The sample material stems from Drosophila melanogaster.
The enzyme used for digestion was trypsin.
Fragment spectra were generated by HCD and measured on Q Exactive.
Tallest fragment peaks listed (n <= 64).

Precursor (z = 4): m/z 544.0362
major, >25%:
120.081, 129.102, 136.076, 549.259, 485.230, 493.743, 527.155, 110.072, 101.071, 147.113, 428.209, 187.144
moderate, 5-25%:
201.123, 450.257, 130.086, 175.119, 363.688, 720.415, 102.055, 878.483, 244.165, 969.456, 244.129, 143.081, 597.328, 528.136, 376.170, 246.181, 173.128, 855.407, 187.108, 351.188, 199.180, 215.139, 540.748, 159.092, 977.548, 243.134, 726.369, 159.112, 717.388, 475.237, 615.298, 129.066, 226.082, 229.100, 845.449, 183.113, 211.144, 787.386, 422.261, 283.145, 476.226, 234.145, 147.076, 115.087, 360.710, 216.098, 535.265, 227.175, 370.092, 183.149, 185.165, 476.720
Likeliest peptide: RGHVFEENQVVGTPMFVVK
How sure: very strong, 99%
Calculated monoisotopic mass: 2172.1150 Da
Explained intensity: 58%
Cleavages seen: 13 of 18
Protein match: Eukaryotic translation elongation factor 2 (eEF2, P13060)
Location: 753-771
Organism: Drosophila melanogaster
Measured neutral mass: 2172.116 Da
Order not shown by the fragments: R1-H3, G12-T13, P14-F16
Ions assigned: [(101.071, "imm Q"), (102.055, "imm E"), (110.072, "imm H"), (120.081, "imm F"), (129.102, "y1-H2O"), (130.086, "y1-NH3"), (147.113, "y1"), (173.128, "y3^2"), (229.100, "int. PM"), (246.181, "y2"), (351.188, "b3"), (360.710, "y6^2"), (363.688, "b6^2"), (376.170, "int. PMF"), (422.261, "a4"), (428.209, "b7^2"), (450.257, "b4"), (475.237, "int. PMFV"), (476.226, "b8-H2O^2"), (476.720, "b8-NH3^2"), (485.230, "b8^2"), (540.748, "b9-NH3^2"), (549.259, "b9^2"), (597.328, "b5"), (720.415, "y6"), (726.369, "b6"), (855.407, "b7"), (878.483, "y8"), (969.456, "b8"), (977.548, "y9")]